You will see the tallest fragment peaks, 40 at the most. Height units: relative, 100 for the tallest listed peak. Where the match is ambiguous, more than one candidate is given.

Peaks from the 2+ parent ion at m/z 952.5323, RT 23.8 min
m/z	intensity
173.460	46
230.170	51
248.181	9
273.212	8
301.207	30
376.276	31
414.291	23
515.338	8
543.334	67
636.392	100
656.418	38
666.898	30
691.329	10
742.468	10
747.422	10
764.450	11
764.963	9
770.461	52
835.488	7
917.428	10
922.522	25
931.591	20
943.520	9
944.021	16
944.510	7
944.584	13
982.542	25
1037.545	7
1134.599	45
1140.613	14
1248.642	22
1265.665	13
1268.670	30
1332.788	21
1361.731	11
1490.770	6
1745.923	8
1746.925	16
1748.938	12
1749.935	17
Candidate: [+229.1629]-AIEINPDSAQPYK[+229.1629]
Confidence in the match: 0.99
Elemental formula: C80[13C]8H140N18[15N]2O26; Error: +2.3 ppm; Explained intensity: 73%; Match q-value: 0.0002
Fragment ions: 230.170 = whole tag | 273.212 = a1 | 301.207 = b1 | 376.276 = y1 | 414.291 = b2 | 515.338 = a3 | 543.334 = b3 | 636.392 = y3 | 656.418 = b4 | 742.468 = a5 | 747.422 = y4-NH3 | 764.450 = y4 | 770.461 = b5 | 835.488 = y5 | 922.522 = y6 | 943.520 = p-H2O^2+ | 944.021 = p-NH3^2+ | 982.542 = b7 | 1037.545 = y7 | 1134.599 = y8 | 1140.613 = b9 | 1248.642 = y9 | 1268.670 = b10 | 1361.731 = y10 | 1490.770 = y11

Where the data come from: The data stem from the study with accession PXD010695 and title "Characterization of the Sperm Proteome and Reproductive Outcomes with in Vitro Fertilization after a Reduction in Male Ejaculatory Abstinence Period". Sampled organism(s): Homo sapiens. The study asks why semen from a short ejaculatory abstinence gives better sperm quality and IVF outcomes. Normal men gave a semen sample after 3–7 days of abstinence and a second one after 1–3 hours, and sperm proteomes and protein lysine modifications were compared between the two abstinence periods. Recorded for this sample: material: sperm from semen; clinical group: normal. The enzyme used for digestion was trypsin. Acquisition details: instrument Orbitrap Fusion, fragmentation HCD.